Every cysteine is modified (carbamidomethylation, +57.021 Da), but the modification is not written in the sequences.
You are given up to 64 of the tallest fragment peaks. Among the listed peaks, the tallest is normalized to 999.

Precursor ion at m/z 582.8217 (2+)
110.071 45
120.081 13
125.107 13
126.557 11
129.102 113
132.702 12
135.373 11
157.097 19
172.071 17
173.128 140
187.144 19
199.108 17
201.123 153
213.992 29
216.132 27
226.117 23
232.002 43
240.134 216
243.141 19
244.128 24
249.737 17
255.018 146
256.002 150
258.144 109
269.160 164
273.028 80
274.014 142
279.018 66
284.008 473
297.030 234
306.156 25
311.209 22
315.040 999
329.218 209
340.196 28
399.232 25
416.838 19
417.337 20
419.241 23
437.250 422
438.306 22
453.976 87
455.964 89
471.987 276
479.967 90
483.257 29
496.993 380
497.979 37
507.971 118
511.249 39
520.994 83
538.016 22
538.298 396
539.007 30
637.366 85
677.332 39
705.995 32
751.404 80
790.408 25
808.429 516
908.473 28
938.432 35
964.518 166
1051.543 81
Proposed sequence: LSGVGNVTPAHL
Conf.: 99%
Other contenders: -
Theoretical neutral mass: 1163.6299 Da
Cleavages seen: 10 of 11
Protein's organism: Homo sapiens
Measured neutral mass: 1163.629 Da
Stretches of unproven order: H11-L12
Identified fragments: y8 at 808.429; y4 at 437.250; y5 at 538.298; b3-H2O at 240.134; y10 at 964.518; y2 at 269.160; b2 at 201.123; a2 at 173.128; b3 at 258.144; y6 at 637.366; y11 at 1051.543; y7 at 751.404; H immonium at 110.071; b6-NH3 at 511.249; y3 at 340.196; internal PAH at 306.156; y8-H2O at 790.408; internal SGV at 244.128; y4-H2O at 419.241; internal SGV-H2O at 226.117

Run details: The biological source of the sample is Homo sapiens. These are HCD spectra.